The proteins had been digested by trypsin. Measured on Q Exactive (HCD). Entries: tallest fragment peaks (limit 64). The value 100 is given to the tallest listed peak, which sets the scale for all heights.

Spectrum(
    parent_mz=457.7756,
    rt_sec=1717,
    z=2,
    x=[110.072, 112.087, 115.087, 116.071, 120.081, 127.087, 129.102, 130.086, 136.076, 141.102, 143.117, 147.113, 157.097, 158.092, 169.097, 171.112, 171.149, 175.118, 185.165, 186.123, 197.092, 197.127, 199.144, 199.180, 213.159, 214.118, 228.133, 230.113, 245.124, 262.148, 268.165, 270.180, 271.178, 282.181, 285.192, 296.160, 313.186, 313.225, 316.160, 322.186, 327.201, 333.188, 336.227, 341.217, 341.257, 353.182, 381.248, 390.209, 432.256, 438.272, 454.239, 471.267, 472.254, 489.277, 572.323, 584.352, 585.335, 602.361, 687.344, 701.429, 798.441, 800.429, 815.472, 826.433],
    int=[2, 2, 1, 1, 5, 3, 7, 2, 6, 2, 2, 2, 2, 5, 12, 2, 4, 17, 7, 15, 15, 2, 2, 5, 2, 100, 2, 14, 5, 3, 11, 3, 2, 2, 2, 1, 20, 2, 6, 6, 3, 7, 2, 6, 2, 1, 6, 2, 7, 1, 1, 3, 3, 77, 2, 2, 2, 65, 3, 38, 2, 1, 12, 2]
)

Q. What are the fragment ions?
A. 175.118 -> y1; 262.148 -> y2; 333.188 -> y3; 432.256 -> y4; 489.277 -> y5; 602.361 -> y6; 701.429 -> y7; 815.472 -> y8; 214.118 -> b2; 313.186 -> b3; 158.092 -> y1-NH3; 245.124 -> y2-NH3; 316.160 -> y3-NH3; 471.267 -> y5-H2O; 472.254 -> y5-NH3; 584.352 -> y6-H2O; 585.335 -> y6-NH3; 798.441 -> y8-NH3; 197.092 -> b2-NH3; 296.160 -> b3-NH3; 186.123 -> a2; 285.192 -> a3; 129.102 -> internal-GV-CO; 143.117 -> internal-LG-CO; 157.097 -> internal-GV; 171.112 -> internal-LG; 185.165 -> internal-VL-CO; 213.159 -> internal-VL; 228.133 -> internal-GVA; 270.180 -> internal-VLG; 327.201 -> internal-NVL; 341.217 -> internal-LGVA; 112.087 -> imm. R-NH3

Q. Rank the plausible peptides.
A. VNVLGVASR
Reliability: very strong